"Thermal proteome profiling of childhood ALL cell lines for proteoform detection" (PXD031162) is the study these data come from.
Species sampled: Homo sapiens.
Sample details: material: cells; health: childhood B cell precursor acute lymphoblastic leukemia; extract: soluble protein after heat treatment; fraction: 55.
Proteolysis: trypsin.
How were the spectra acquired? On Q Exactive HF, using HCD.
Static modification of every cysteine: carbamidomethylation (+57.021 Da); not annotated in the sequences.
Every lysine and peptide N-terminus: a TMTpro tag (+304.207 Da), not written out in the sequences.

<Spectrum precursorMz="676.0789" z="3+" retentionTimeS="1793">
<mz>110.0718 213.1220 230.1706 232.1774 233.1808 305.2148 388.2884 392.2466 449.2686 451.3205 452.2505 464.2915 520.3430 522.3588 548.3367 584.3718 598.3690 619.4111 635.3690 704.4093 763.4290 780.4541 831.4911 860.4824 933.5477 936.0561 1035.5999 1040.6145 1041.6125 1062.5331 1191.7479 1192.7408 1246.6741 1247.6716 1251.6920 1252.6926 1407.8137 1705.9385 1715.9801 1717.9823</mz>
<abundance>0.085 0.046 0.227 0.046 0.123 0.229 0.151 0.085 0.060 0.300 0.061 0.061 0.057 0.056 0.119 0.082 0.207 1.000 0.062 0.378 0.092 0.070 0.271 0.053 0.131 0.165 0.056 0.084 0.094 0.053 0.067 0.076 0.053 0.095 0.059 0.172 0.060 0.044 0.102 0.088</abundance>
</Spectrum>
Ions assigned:
- 451.3205: y1
- 522.3588: y2
- 619.4111: y3
- 831.4911: y5
- 392.2466: b1
- 449.2686: b2
- 548.3367: b3
- 635.3690: b4
- 763.4290: b5
- 598.3690: b6²⁺
- 1407.8137: b8
- 704.4093: b8²⁺
- 520.3430: a3
- 305.2148: cleaved tag
Peptide: SGVSQKPDPAK
Estimated confidence: almost certain
Not ruled out: n/a
Chemical formula: C71[13C]21H155N17[15N]6O26
Calculated mass: 2025.2040 Da
Intensity explained: 56%
Protein: DNA topoisomerase 2-alpha (TOP2A, P11388)
Location: 1449-1459
Organism: Homo sapiens
Peptide ends: one end was not made by the enzyme